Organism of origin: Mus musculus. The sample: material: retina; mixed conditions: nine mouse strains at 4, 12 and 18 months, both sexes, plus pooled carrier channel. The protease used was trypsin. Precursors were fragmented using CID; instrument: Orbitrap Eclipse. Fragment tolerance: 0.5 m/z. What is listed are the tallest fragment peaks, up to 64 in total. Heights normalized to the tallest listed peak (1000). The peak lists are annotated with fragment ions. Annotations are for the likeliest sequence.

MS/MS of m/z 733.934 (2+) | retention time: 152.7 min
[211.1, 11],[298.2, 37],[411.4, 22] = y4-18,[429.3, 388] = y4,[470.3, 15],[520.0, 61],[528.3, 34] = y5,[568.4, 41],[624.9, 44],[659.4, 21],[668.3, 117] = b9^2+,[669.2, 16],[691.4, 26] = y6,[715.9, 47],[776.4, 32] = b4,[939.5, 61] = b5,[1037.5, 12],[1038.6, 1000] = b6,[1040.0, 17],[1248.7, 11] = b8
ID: (tmtpro)-ATLWYVPLSL
Match probability: 0.90
Modified residues: a TMTpro tag on the N-terminus
Calculated mass: 1465.8505 Da
Bond coverage: 5 of 9
Source protein: Cytosolic acyl coenzyme A thioester hydrolase (Acot7, Q91V12)
Position in protein: 159-168
Neutral mass: 1465.853 Da
Order not shown by the fragments: A1-W4, P7-L8